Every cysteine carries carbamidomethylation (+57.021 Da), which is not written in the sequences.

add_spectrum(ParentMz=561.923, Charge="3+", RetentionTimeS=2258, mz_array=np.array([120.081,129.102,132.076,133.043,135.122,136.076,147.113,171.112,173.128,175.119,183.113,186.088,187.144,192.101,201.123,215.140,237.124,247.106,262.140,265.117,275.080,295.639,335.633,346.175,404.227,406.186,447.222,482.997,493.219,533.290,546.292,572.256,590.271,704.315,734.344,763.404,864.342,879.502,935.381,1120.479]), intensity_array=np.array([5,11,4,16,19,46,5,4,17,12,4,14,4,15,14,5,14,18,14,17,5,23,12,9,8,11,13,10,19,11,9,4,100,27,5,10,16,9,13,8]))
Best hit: YTVTVGQACNPSACR
Confidence: almost certain, 99%
Chemical formula: C68H110N22O24S2
Monoisotopic mass: 1682.7505 Da
Explained intensity: 73%
Backbone bonds with an ion: 8 of 14
Measured neutral mass: 1682.747 Da
Residues the ladder does not order: Y1-T2, V3-Q7, A13-C14
Explained peaks: 133.043 is immonium C(cam), 136.076 is immonium Y, 173.128 is internal TV-CO, 175.119 is y1, 183.113 is internal TV-H2O, 186.088 is internal GQ, 201.123 is internal TV, 237.124 is a2, 247.106 is b2-H2O, 265.117 is b2, 275.080 is internal CN, 295.639 is y5++, 346.175 is b3-H2O, 406.186 is y3, 447.222 is b4-H2O, 493.219 is y4, 546.292 is b5-H2O, 572.256 is y5-H2O, 590.271 is y5, 704.315 is y6, 864.342 is y7, 935.381 is y8

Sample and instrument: The sample was taken from Homo sapiens. Conditions of this sample: run type: fraction series; material: primary fibroblasts, quiescent; genotype: mixed 1:1: Atg5 knockout and wild type with vector; method: SILAC 13C6 Arg/Lys heavy (wild type) vs light (Atg5-/-), high-pH fractionation, Q Exactive; silac mix: heavy wild type plus vector, light Atg5-/-; fraction: fraction 4. Fragment ions were generated by HCD.